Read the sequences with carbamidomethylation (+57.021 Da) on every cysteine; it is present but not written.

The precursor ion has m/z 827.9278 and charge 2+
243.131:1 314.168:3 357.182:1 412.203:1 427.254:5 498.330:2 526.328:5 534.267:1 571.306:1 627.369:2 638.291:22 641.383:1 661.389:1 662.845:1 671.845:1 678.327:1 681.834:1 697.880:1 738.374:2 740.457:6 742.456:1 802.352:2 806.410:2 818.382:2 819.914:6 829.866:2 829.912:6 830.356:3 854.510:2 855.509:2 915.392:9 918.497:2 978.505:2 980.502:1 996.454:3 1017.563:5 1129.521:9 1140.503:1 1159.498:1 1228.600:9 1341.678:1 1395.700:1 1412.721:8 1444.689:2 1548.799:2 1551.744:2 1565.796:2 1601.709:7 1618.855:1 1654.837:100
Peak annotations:
638.291 y6
915.392 y8
1129.521 y9
1228.600 y10
1341.678 y11
1412.721 y12
243.131 b2
314.168 b3
427.254 b4
526.328 b5
740.457 b6
854.510 b7
1017.563 b8
1565.796 b13
1395.700 y12-NH3
1548.799 b13-NH3
498.330 a5
1654.837 parent
855.509 b7 isotope
Interpretation: IEAIVK[hydroxyisobutyryl]NYPEGHQA - 0.90
Modifications: hydroxyisobutyrylation on K6; Molecular formula: C74H115N19O24; Theoretical neutral mass: 1653.8362 Da; Intensity explained: 76%; Bond coverage: 8 of 13; From protein: NADH dehydrogenase [ubiquinone] flavoprotein 2, mitochondrial (Ndufv2, Q9D6J6); Species: Mus musculus; Observed mass: 1653.841 Da; Peptide ends: one end was not made by the enzyme; Order not fixed by the main ion series: I1-E2, P9-Q13

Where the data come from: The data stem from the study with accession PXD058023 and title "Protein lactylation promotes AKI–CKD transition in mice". The sample is from Mus musculus. Conditions of this sample: material: kidney. The protein sample was treated with trypsin for digestion. Acquisition instrument: timsTOF Pro. Peaks come from MaxQuant's processed lists, in which most multiply charged fragments are given as 1+.